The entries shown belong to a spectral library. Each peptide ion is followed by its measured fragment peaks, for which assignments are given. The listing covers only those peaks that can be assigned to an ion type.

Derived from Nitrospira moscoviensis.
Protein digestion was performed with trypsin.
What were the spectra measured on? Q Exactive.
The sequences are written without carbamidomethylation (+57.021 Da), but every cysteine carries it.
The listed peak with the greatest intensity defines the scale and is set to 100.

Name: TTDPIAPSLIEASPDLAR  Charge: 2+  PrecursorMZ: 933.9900
175.118 12% y1
183.149 30% int. PI-CO
185.091 10% b2-H2O
211.143 22% int. PI
213.087 8% int. DP
282.179 26% int. PIA
298.175 9% int. PSL
300.115 6% b3-H2O
318.128 11% b3
326.171 8% int. DPI
359.237 18% y3
371.153 7% int. ASPD
415.178 12% b4
528.258 6% b5
571.315 11% y5
581.291 9% b6-H2O
599.302 15% b6
658.349 7% y6
729.384 11% y7
858.427 14% y8
971.504 12% y9
1250.660 7% y12-H2O
1268.677 100% y12
1339.706 25% y13
Match confidence: 0.99

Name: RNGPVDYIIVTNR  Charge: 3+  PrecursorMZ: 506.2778
136.075 100% Imm-Y
158.092 16% y1-NH3
175.119 78% y1
272.133 32% y2-NH3
390.207 35% y3
401.691 19% b7(2+)
489.278 72% y4
602.359 86% y5
639.311 64% b6
802.373 53% b7
Match confidence: 0.99

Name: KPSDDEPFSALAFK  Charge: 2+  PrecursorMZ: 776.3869
120.080 100% Imm-F
129.102 17% y1-H2O
130.086 8% y1-NH3
147.112 13% y1
209.127 4% b2-NH3
226.154 7% b2
294.179 13% y2
365.218 6% y3
415.144 4% int. PSDD
478.303 4% y4
528.732 3% b10-H2O(2+)
636.369 3% y6
672.283 3% b6
880.489 7% y8
1057.452 3% b10-NH3
1074.457 22% b10
1187.545 3% b11
1258.591 3% b12
1326.622 4% y12
1423.685 4% y13
Match confidence: 0.99

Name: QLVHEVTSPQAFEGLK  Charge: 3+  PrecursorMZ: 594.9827
129.102 100% y1-H2O
130.086 40% y1-NH3
147.112 56% y1
242.148 16% b2
295.157 28% b5-H2O(2+)
297.156 18% int. PQA
317.216 37% y3
334.140 16% int. FEG
344.691 14% b6-H2O(2+)
366.176 30% int. VHE
395.209 20% b7-H2O(2+)
405.176 14% int. AFEG
436.729 18% y8-NH3(2+)
445.240 46% y8(2+)
446.256 24% y4
460.267 21% b4-H2O
461.252 22% b4-NH3
589.308 28% precursor-NH3(3+)
590.292 42% b5-NH3
593.331 35% y5
607.319 15% b5
664.367 66% y6
689.368 15% b6-NH3
775.397 38% y7-NH3
792.423 30% y7
889.469 43% y8
894.460 19% b8
Match confidence: 0.99